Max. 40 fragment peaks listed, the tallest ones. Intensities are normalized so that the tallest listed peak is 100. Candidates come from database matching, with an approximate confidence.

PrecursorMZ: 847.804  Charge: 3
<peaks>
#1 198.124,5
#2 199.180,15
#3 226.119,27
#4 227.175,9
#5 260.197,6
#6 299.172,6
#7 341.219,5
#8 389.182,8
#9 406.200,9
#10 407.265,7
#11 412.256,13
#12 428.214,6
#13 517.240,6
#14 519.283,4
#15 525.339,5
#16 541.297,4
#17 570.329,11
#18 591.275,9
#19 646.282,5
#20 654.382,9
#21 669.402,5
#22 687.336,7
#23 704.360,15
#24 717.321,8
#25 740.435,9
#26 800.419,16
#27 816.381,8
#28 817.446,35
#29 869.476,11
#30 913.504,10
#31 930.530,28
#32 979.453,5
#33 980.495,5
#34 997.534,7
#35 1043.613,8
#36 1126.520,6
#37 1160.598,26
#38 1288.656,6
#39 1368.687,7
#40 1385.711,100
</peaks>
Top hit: LINALEYIIIPQYQEAVYFIK [high]
Calculated monoisotopic mass: 2540.3930 Da
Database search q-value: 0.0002
Protein match: A-type ATP synthase subunit D (atpD, A0A060HTX6)
Stretches of unproven order: I20-K21
Fragment assignments: 198.124: internal-PQ-CO; 199.180: a2+; 226.119: internal-PQ; 227.175: b2+; 260.197: y2+; 299.172: internal-INA; 341.219: b3+; 389.182: internal-PQY; 406.200: internal-LEY; 407.265: y3+; 412.256: b4+; 428.214: internal-NALE; 517.240: internal-PQYQ; 519.283: internal-LEYI; 525.339: b5+; 570.329: y4+; 646.282: internal-PQYQE; 654.382: b6+; 669.402: y5+; 717.321: internal-PQYQEA; 740.435: y6+; 800.419: b7-NH3+; 817.446: b7+; 869.476: y7+; 913.504: b8-NH3+; 930.530: b8+; 997.534: y8+; 1043.613: b9+; 1160.598: y9+; 1288.656: y10+; 1368.687: y11-NH3+; 1385.711: y11+

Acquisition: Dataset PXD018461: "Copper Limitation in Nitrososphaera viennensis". The sample is from Nitrososphaera viennensis EN76. Sample conditions: strain: EN76; material: cells; treatment: copper limitation (TETA chelator); time: 13 days; extract: TRIzol protein extract. Cleavage enzyme: trypsin. Which instrument? Q Exactive Plus. Fragments with a clear isotope pattern were recalculated as singly charged ions.